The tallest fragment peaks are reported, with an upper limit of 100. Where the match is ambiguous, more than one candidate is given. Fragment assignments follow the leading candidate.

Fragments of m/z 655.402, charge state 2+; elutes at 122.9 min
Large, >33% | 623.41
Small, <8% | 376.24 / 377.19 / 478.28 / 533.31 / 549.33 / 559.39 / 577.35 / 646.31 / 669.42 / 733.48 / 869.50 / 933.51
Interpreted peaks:
m/z 376.24: y1
m/z 733.48: y4
m/z 377.19: b1
m/z 478.28: b2
m/z 577.35: b3
m/z 549.33: a3
Putative peptide: [+229.1629]-FTVPM[+15.9949]LK[+229.1629]
Estimated probability: 0.90
Modifications: a TMT 6/10/11-plex tag on the N-terminus, oxidation on M5 and a TMT 6/10/11-plex tag on K7 | Cleavages seen: 4 of 6 | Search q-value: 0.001 | Neutral mass: 1308.789 Da | Order not fixed by the main ion series: P4-L6

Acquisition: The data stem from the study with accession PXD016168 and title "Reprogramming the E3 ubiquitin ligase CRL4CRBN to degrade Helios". The sample is from Homo sapiens. Recorded for this sample: run type: fraction series; strain: Jurkat; material: cells; health: T-cell acute lymphoblastic leukemia cell line; time: 4 hours; tmt channels: vehicle (DMSO) x3, ALV1 1 µM, ALV2 1 µM; fraction: 6. Digestion protease: trypsin. Which instrument and fragmentation? Orbitrap Fusion Lumos and CID. Fragments were measured at unit resolution, so match them within 0.5 m/z.